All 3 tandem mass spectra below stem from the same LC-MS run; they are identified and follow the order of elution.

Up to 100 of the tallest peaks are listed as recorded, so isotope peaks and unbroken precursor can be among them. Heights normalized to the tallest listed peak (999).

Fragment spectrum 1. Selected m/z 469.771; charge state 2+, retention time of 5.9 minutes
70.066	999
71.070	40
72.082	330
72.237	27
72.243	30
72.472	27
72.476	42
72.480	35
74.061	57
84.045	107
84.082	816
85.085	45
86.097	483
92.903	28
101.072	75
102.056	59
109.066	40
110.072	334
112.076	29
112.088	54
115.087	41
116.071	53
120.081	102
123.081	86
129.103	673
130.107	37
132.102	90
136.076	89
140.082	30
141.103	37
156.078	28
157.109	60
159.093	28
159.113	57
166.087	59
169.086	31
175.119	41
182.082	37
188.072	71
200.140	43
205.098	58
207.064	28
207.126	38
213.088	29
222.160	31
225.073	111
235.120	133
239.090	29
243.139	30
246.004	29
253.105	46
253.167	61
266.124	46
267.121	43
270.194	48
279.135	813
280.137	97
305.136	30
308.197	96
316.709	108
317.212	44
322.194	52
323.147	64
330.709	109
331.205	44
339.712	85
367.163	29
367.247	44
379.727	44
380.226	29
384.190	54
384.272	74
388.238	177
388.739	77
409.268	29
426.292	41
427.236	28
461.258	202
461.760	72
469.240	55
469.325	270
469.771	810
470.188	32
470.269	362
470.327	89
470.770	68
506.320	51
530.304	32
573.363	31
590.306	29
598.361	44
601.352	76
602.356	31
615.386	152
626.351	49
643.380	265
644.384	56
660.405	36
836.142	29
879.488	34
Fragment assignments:
182.082: y1
279.135: y2
270.194: b2
426.292: b3
660.405: b5
330.709: b5(2+)
253.167: b2-NH3
409.268: b3-NH3
506.320: b4-NH3
643.380: b5-NH3
322.194: b5-NH3(2+)
461.258: precursor-NH3(2+)
469.771: precursor(2+)
367.247: internal LRP
70.066: immonium P
86.097: immonium L/I
110.072: immonium H
112.088: immonium R-NH3
136.076: immonium Y
71.070: immonium P iso1
280.137: y2 iso1
461.760: precursor-NH3(2+) iso1
470.269: precursor(2+) iso1
470.770: precursor(2+) iso2
644.384: b5-NH3 iso1
ID: RLRPHPY, fairly high
Calculated mass: 937.5246 Da; Cleavages seen: 4 of 6; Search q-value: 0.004; From protein: Glutamine synthetase (glnA, A0A0K2G9R8); Species: Nitrospira moscoviensis; Order not fixed by the main ion series: R1-L2, P4-H5

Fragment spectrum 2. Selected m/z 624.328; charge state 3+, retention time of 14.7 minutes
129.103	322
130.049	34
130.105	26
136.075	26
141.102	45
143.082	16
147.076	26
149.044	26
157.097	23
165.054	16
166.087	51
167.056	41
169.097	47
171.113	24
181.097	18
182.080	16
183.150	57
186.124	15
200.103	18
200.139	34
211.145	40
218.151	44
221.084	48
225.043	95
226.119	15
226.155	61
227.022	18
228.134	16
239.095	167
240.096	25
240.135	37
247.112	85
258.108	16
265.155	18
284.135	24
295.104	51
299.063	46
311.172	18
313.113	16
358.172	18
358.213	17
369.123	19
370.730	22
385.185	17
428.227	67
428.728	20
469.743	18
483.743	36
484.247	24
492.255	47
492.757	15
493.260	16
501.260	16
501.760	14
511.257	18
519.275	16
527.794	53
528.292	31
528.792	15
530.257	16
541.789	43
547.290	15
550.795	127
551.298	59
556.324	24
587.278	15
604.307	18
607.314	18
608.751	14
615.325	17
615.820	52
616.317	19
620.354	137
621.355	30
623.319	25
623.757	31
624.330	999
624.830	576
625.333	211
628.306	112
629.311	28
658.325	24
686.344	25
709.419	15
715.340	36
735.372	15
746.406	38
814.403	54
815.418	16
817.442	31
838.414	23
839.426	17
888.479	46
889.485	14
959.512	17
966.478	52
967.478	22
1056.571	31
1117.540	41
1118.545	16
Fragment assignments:
218.151: y2
746.406: y7
817.442: y8
888.479: y9
959.512: y10
1056.571: y11
157.097: b2
686.344: b8
814.403: b9
200.139: y2-H2O
265.155: y5-H2O(2+)
129.103: a2
130.105: a2 iso1
889.485: y9 iso1
ID: VGDGKSAAQPAAAAQETVKA picked at isotope +1, fairly high
Calculated mass: 1868.9592 Da; Cleavages seen: 8 of 19; From protein: Large ribosomal subunit protein bL19 (rplS, A0A0K2GG95); Species: Nitrospira moscoviensis; Order not fixed by the main ion series: V1-G2, D3-A8, A14-V18, K19-A20

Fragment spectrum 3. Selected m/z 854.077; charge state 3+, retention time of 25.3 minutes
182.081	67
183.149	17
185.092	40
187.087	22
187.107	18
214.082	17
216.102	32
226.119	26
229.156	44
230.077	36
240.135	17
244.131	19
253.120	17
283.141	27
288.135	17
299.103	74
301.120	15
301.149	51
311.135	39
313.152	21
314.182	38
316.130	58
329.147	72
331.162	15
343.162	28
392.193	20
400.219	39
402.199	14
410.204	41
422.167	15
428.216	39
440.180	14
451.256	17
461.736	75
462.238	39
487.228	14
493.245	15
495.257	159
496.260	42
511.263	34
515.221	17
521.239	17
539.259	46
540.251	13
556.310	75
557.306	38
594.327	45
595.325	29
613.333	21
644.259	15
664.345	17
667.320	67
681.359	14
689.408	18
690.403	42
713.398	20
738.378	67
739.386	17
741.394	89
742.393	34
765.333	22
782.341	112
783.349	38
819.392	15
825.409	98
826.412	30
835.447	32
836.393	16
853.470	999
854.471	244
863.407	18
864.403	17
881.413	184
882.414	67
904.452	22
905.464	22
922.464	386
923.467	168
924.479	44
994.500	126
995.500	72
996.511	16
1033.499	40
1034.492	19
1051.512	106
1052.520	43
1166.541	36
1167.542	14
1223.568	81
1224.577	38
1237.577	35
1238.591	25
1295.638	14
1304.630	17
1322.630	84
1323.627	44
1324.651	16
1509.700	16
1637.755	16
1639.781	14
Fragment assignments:
182.081: y1
253.120: y2
495.257: y5
594.327: y6
681.359: y7
738.378: y8
825.409: y9
922.464: y10
461.736: y10(2+)
1237.577: y12
331.162: b3
402.199: b4
539.259: b5
667.320: b6
782.341: b7
881.413: b8
994.500: b9
1051.512: b10
1166.541: b11
1223.568: b12
1322.630: b13
1637.755: b15
819.392: b15(2+)
904.452: y10-H2O
185.092: b2-H2O
313.152: b3-H2O
521.239: b5-H2O
863.407: b8-H2O
1033.499: b10-H2O
1304.630: b13-H2O
511.263: a5
187.107: internal SV
226.119: internal GSV-H2O
230.077: internal GN[Deamidated]G
244.131: internal GSV
283.141: internal TQA-H2O
288.135: internal WE-CO
301.149: internal TQA
314.182: internal KGGA
316.130: internal WE
329.147: internal GN[Deamidated]GV
343.162: internal QDV
428.216: internal PSGSV
556.310: internal PSGSVK
462.238: y10(2+) iso1
496.260: y5 iso1
739.386: y8 iso1
783.349: b7 iso1
826.412: y9 iso1
864.403: b8-H2O iso1
882.414: b8 iso1
923.467: y10 iso1
995.500: b9 iso1
996.511: b9 iso2
1052.520: b10 iso1
1167.542: b11 iso1
1224.577: b12 iso1
1323.627: b13 iso1
ID: TTQAHQDVIGN[Deamidated]GVWEPSGSVKGGAY picked at isotope +1, fairly high
Calculated mass: 2558.2037 Da; Cleavages seen: 19 of 24; From protein: Putative Nitrite oxidoreductase, membrane subunit (NITMOv2_3624, A0A0K2GGE5); Species: Nitrospira moscoviensis; Order not fixed by the main ion series: T1-Q3, W14-E15, K21-G23

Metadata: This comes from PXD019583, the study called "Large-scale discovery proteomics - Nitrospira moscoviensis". Species sampled: Nitrospira moscoviensis. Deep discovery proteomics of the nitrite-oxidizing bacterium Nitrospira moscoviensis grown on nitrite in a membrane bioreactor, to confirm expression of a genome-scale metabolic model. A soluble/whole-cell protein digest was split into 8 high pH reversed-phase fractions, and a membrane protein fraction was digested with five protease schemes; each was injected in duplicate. Conditions of this sample: strain: M-1; genome: NZ_CP011801.1; material: cells; medium: NOB mineral salts medium with nitrite; setting: membrane bioreactor, steady state; extract: membrane protein fraction (DDM solubilised). Proteins were proteolysed with chymotrypsin. Measurements were performed with Q Exactive as the instrument.